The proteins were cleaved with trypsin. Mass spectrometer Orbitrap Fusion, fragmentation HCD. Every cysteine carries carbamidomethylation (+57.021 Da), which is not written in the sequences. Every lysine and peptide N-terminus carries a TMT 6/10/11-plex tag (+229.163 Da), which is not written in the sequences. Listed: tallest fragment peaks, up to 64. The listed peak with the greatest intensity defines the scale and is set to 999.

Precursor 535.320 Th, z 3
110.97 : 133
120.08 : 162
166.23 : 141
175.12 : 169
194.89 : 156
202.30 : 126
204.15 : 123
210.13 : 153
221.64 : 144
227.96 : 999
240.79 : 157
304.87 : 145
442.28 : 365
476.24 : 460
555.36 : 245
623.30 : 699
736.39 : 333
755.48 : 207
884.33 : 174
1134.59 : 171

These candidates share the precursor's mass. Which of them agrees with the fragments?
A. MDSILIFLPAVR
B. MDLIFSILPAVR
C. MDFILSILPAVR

C, that is, MDFILSILPAVR.

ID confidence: 0.99
Marked peaks: y1+ = 175.12 | y4+ = 442.28 | y4++ = 221.64 | y5+ = 555.36 | y7+ = 755.48 | b2+ = 476.24 | b3+ = 623.30 | b4+ = 736.39 | immonium F = 120.08